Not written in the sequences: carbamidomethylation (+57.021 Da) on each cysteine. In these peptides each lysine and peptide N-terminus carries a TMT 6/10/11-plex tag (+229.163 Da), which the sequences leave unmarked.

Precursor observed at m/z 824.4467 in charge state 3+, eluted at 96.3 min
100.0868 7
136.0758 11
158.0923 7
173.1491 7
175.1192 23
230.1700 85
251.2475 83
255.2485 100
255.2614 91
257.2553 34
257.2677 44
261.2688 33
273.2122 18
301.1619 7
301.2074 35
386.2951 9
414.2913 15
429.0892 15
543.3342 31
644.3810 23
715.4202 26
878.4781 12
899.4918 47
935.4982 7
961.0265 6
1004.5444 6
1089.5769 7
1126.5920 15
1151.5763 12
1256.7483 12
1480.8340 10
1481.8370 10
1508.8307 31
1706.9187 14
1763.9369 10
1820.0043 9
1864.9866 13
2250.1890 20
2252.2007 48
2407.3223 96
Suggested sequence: ALETAYGSEKPTLTSAAM[Oxidation]R
Confidence in the match: 99%
PTMs: oxidation on M18; Elemental formula: C101[13C]8H181N25[15N]2O35S; Explained intensity: 44%; Backbone bonds with an ion: 14 of 18; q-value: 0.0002; Taxon: Cyprinodon variegatus
Peak labels:
imm Y: 136.0758
y1-17: 158.0923
y1: 175.1192
intact tag: 230.1700
a1: 273.2122
b1: 301.2074
a2: 386.2951
b2: 414.2913
b3: 543.3342
b4: 644.3810
b5: 715.4202
b6: 878.4781
y9-64: 899.4918
b7: 935.4982
b14^2: 961.0265
b15^2: 1004.5444
b9: 1151.5763
y10-64: 1256.7483
a10: 1480.8340
a10 iso1: 1481.8370
b10: 1508.8307
b12: 1706.9187
y15-64: 1763.9369
b13: 1820.0043
y16-64: 1864.9866

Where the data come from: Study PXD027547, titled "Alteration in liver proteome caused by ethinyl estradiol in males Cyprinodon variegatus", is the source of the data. In terms of species, the sample is from Cyprinodon variegatus. Experimental condition: run type: fraction series; material: liver; sex: male; TMT mix: 5 ethinyl estradiol 100 ng/L pools and 5 solvent control (DMSO) pools; time: 7 days exposure. Protease used: trypsin. Spectra were acquired on LTQ Orbitrap Elite.